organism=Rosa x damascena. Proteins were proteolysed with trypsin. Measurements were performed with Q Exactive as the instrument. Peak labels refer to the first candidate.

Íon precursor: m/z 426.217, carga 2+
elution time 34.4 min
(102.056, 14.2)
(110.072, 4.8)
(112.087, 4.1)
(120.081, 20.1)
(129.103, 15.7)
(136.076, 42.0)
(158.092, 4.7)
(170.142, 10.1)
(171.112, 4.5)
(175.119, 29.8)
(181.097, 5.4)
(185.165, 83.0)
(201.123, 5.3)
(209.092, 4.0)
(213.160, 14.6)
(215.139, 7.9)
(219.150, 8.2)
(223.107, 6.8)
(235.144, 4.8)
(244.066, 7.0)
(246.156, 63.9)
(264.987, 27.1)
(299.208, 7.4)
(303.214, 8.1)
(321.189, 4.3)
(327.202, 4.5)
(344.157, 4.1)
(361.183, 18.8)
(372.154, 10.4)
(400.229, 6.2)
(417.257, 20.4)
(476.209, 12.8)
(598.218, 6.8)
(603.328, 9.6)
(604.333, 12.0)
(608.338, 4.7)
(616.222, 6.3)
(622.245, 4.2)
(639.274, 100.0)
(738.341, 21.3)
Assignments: {"y(1) +R": 175.119, "y(2) +A": 246.156, "y(3) +D": 361.183, "y(4) +D": 476.209, "y(5) +Y": 639.274, "y(6) +V": 738.341, "b(2) +LV": 213.160, "y(1)-NH3": 158.092, "y(3)-NH3": 344.157, "y(5)-NH3": 622.245, "a(2)": 185.165, "immonium R-NH3": 112.087, "immonium Y": 136.076}
Candidate: LVYDDAR
Certainty: high, 99%
Runners-up: none close
Modified residues: none; Chemical formula: C37H58N10O13; Calculated monoisotopic mass: 850.4185 Da; Explained intensity: 62%; Bonds covered: 6 of 6; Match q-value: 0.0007; Protein match: Alpha-mannosidase (RchiOBHm_Chr7g0188771, A0A2P6P4J9); Neutral mass: 850.419 Da; Stretches of unproven order: none